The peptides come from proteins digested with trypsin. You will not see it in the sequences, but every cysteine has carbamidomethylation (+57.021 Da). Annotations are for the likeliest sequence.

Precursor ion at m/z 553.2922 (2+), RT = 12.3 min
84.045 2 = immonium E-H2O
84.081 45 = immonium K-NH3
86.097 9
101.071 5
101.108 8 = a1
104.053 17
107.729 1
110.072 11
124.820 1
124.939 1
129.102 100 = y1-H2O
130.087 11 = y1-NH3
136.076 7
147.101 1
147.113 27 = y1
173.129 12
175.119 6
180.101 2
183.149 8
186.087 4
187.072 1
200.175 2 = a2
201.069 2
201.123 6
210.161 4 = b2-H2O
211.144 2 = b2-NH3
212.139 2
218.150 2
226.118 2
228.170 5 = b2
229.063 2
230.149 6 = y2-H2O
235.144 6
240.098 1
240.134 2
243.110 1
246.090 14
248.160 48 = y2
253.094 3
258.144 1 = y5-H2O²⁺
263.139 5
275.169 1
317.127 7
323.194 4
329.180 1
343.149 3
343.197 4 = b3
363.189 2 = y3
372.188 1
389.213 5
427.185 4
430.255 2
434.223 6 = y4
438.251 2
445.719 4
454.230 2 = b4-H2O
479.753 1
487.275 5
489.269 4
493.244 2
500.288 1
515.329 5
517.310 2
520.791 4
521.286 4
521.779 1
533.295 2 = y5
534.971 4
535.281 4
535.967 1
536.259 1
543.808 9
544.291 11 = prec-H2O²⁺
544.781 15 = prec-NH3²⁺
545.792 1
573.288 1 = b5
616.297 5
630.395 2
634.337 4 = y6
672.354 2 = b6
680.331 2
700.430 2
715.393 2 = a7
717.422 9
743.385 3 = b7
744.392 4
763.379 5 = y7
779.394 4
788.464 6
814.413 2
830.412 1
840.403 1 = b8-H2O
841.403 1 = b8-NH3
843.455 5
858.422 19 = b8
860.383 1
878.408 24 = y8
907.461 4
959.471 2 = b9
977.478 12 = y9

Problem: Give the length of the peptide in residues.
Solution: 10 residues.

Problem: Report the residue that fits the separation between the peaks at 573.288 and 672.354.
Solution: They sit 99.066 apart, and that matches valine (V) (residue mass 99.068).

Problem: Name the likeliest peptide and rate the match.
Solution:
1. KVDETVADTK | 99%

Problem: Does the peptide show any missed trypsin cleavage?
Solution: Missed after K1; count 1.

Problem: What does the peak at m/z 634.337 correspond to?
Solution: The ion at m/z 634.337 is y6, corresponding to the last 6 residues (TVADTK), charge 1+.

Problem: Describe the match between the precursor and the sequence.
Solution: The calculated m/z equals 553.2904; accordingly, the error equals +3.2 ppm.